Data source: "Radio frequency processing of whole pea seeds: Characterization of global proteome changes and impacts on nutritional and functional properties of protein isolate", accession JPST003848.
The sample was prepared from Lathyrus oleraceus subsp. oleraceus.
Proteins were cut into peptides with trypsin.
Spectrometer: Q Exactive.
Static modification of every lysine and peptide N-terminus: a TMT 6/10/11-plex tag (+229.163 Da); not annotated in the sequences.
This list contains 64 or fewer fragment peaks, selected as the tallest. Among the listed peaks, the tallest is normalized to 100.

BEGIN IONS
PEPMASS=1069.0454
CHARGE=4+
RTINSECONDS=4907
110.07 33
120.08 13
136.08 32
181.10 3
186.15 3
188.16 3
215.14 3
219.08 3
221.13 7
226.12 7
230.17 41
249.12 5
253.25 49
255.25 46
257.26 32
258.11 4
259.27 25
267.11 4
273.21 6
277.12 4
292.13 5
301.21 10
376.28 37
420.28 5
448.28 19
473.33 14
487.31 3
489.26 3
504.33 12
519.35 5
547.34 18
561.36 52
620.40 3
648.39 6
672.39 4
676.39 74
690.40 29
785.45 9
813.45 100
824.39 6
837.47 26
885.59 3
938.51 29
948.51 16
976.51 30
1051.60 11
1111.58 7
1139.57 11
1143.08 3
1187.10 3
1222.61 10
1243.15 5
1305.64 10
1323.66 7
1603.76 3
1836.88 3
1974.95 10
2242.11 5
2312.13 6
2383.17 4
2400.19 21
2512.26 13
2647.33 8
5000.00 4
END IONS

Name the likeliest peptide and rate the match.
1) AFVEHYYTTFDTNRPGLASLYQEASMLTFEGQK 0.99

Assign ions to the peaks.
* 110.07 = immonium H
* 120.08 = immonium F
* 136.08 = immonium Y
* 215.14 = internal LT
* 219.08 = internal SM
* 221.13 = internal TF-CO
* 230.17 = intact tag
* 249.12 = internal TF
* 258.11 = internal QE
* 267.11 = internal EH
* 273.21 = a(1)
* 277.12 = internal FE
* 292.13 = internal YQ
* 301.21 = b(1)
* 376.28 = y(1)
* 420.28 = a(2)
* 448.28 = b(2)
* 487.31 = y(2)-NH3
* 504.33 = y(2)
* 519.35 = a(3)
* 547.34 = b(3)
* 561.36 = y(3)
* 648.39 = a(4)
* 672.39 = y(4)-H2O
* 676.39 = b(4)
* 690.40 = y(4)
* 785.45 = a(5)
* 813.45 = b(5)
* 837.47 = y(5)
* 938.51 = y(6)
* 948.51 = a(6)
* 976.51 = b(6)
* 1051.60 = y(7)
* 1111.58 = a(7)
* 1139.57 = b(7)
* 1222.61 = b(8)-H2O
* 1323.66 = b(9)-H2O
* 1603.76 = b(11)
* 1974.95 = b(14)
* 2242.11 = b(17)
* 2383.17 = b(19)-NH3
* 2400.19 = b(19)